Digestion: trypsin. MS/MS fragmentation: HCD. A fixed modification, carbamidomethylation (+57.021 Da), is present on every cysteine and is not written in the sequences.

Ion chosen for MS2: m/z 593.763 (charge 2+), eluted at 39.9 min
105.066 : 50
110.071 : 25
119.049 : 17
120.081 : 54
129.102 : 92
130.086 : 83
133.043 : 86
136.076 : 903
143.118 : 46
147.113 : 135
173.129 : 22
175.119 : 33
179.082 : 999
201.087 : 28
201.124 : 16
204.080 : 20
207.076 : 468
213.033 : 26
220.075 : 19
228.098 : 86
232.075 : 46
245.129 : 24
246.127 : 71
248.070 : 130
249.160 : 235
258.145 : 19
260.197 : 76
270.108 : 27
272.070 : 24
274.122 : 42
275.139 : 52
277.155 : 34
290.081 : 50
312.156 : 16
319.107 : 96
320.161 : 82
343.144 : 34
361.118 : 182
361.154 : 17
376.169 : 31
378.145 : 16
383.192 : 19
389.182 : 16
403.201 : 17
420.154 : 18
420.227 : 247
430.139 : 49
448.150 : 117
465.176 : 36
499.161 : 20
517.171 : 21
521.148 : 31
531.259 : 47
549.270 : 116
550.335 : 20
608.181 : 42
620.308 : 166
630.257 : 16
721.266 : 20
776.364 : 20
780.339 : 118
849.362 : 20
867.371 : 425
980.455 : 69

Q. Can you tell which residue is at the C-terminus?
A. Lysine, written K.

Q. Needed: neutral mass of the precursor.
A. 1185.511 Da, which is the difference m/z − 1.00728 multiplied by 2.

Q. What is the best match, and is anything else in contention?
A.
1. [+43.0058]-YISCAECLK (99%)

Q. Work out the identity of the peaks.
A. 147.113 (y1) | 260.197 (y2) | 420.227 (y3) | 549.270 (y4) | 275.139 (y4++) | 620.308 (y5) | 780.339 (y6) | 867.371 (y7) | 980.455 (y8) | 207.076 (b1) | 320.161 (b2) | 129.102 (y1-H2O) | 130.086 (y1-NH3) | 403.201 (y3-NH3) | 531.259 (y4-H2O) | 849.362 (y7-H2O) | 389.182 (b3-H2O) | 179.082 (a1) | 173.129 (int IS-CO) | 201.087 (int AE) | 201.124 (int IS) | 204.080 (int CA-CO) | 220.075 (int SC-CO) | 232.075 (int CA) | 246.127 (int CL-CO) | 248.070 (int SC) | 272.070 (int EC-H2O) | 274.122 (int CL) | 290.081 (int EC) | 319.107 (int SCA) | 343.144 (int ISC-H2O) | 361.118 (int CAE) | 361.154 (int ISC) | 448.150 (int SCAE) | 521.148 (int CAEC) | 133.043 (C(cam) immonium) | 136.076 (Y immonium)